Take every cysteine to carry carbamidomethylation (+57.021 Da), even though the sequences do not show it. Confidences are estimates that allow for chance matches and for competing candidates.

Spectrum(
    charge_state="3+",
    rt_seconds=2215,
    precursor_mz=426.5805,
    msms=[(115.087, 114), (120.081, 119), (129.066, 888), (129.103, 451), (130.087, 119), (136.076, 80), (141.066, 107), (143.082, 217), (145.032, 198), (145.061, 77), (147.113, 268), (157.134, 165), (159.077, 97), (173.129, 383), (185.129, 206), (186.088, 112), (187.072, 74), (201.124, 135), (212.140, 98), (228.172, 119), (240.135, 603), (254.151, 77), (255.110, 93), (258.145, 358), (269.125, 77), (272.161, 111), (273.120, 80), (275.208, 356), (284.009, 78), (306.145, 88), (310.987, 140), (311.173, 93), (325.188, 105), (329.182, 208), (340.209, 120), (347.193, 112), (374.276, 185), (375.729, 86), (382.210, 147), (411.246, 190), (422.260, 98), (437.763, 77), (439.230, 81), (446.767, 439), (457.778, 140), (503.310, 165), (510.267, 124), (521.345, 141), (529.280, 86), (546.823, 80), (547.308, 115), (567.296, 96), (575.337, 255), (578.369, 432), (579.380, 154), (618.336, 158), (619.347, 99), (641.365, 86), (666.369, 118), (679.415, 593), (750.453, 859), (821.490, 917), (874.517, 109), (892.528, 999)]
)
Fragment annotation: 115.087 = int AA-CO, 120.081 = imm F, 129.066 = b2, 129.103 = y1-H2O, 130.087 = y1-NH3, 141.066 = int TG-H2O, 143.082 = int AA, 145.061 = int GS, 147.113 = y1, 157.134 = int IA-CO, 159.077 = int TG, 173.129 = int SI-CO, 185.129 = int IA, 186.088 = b3, 201.124 = int SI, 228.172 = int VK, 240.135 = int GSI-H2O, 254.151 = int SIA-H2O, 255.110 = b4-H2O, 258.145 = int GSI, 272.161 = int SIA, 273.120 = b4, 275.208 = y2, 306.145 = int TGF, 329.182 = int AGSI, 340.209 = y6++, 374.276 = y3, 375.729 = y7++, 411.246 = y8++, 437.763 = y9-H2O++, 439.230 = b6-H2O, 446.767 = y9++, 503.310 = y10++, 510.267 = b7-H2O, 521.345 = y4, 546.823 = y11++, 575.337 = y12++, 578.369 = y5, 679.415 = y6, 750.453 = y7, 821.490 = y8, 874.517 = y9-H2O, 892.528 = y9
Interpretation: GAGSIAAATGFVKK
Confidence: very high, 99%
Modified residues: none
Formula: C57H96N16O17
Monoisotopic mass: 1276.7139 Da
Precursor mass error: +4.5 ppm
Protein match: Alpha-synuclein (SNCA, P37840)
Position in protein: 84-97
Protein's organism: Homo sapiens
Measured neutral mass: 1276.720 Da
Order not shown by the fragments: G1-A2

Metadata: Sample: Homo sapiens. The method of fragmentation was HCD.